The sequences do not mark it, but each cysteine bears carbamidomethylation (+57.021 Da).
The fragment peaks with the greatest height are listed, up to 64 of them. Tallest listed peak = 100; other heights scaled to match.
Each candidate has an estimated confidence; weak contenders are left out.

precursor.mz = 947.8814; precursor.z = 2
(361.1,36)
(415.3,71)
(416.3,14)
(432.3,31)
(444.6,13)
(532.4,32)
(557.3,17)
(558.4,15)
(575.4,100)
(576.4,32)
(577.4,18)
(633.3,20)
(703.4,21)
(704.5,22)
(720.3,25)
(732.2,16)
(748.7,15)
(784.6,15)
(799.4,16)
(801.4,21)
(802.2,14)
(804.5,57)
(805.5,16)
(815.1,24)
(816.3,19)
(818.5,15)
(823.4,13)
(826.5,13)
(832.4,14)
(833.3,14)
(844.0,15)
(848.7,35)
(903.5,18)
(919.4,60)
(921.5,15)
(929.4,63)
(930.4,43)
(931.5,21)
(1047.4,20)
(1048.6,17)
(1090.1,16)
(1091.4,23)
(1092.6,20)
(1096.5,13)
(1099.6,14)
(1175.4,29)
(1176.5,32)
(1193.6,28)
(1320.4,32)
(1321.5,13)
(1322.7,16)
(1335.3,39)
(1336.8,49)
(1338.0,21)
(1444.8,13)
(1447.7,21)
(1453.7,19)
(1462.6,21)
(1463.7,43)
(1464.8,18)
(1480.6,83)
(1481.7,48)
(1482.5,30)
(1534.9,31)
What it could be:
  CAEAQCQQDTQCPGGGK (0.99)
Modifications: only the fixed ones | Elemental formula: C71H115N25O30S3 | Calculated mass: 1893.7404 Da | Share of listed intensity explained: 53% | Bond coverage: 11 of 16 | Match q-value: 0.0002 | Protein match: OmpA family protein (MXAN_5152, Q1D218) | Organism: Myxococcus xanthus | Order not shown by the fragments: C1-A2, P13-K17
Ion assignments:
361.1 b3
415.3 y5
416.3 y5 isotope
432.3 b4
557.3 y6-H2O
575.4 y6
576.4 y6 isotope
703.4 y7
720.3 b6
804.5 y8
805.5 y8 isotope
832.4 y15++
919.4 y9
1047.4 y10
1091.4 b9
1092.6 b9 isotope
1175.4 y11 or b10-NH3
1320.4 b11
1321.5 b11 isotope
1335.3 y12
1462.6 b12-H2O
1463.7 y13
1464.8 y13 isotope
1480.6 b12
1481.7 b12 isotope
1534.9 y14

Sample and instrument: Source organism: Myxococcus xanthus DK 1622. The proteins had been digested by trypsin. Note that the data were acquired on LTQ Orbitrap Velos with CID fragmentation. Fragments were measured at unit resolution, so match them within 0.5 m/z.